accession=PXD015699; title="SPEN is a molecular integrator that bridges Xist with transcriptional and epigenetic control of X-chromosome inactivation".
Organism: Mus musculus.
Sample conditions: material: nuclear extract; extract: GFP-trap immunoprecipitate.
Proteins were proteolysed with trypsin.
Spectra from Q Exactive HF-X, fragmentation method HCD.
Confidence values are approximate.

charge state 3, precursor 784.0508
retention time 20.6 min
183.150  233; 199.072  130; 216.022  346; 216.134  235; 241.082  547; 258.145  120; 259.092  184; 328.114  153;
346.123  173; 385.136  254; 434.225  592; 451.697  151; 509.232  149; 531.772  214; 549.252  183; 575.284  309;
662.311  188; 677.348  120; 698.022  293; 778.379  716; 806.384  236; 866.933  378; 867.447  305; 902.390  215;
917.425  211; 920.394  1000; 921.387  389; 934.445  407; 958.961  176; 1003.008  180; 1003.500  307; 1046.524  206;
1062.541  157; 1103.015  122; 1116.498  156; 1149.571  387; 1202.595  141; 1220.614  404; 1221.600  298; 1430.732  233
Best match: [Acetyl]-SESGSKSSQPLASKQEKDGTEK (prob. 99%)
Mods: acetylation on the N-terminus; Precursor error: +0.4 ppm; Matched intensity: 78%; Cleavages seen: 13 of 21; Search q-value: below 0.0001; Observed mass: 2349.131 Da; Residues whose order the peaks leave open: S1-E2, G4-K6, S7-Q9, G19-K22
Peak identities:
183.150  233 none; 199.072  130 none; 216.022  346 none; 216.134  235 SK internal; 241.082  547 b2-H2O; 258.145  120 y2-H2O; 259.092  184 b2; 328.114  153 b3-H2O;
346.123  173 b3; 385.136  254 b4-H2O; 434.225  592 y4; 451.697  151 b9-H2O++; 509.232  149 b10++; 531.772  214 y9++; 549.252  183 y5; 575.284  309 y10++;
662.311  188 none; 677.348  120 y6; 698.022  293 y20+++; 778.379  716 p-NH3+++; 806.384  236 y7; 866.933  378 y16++; 867.447  305 none; 902.390  215 b9-H2O;
917.425  211 y8-NH3; 920.394  1000 b9; 921.387  389 none; 934.445  407 y8; 958.961  176 b18++; 1003.008  180 y19++; 1003.500  307 none; 1046.524  206 y20++;
1062.541  157 y9; 1103.015  122 none; 1116.498  156 none; 1149.571  387 y10; 1202.595  141 y11-H2O; 1220.614  404 y11; 1221.600  298 none; 1430.732  233 y13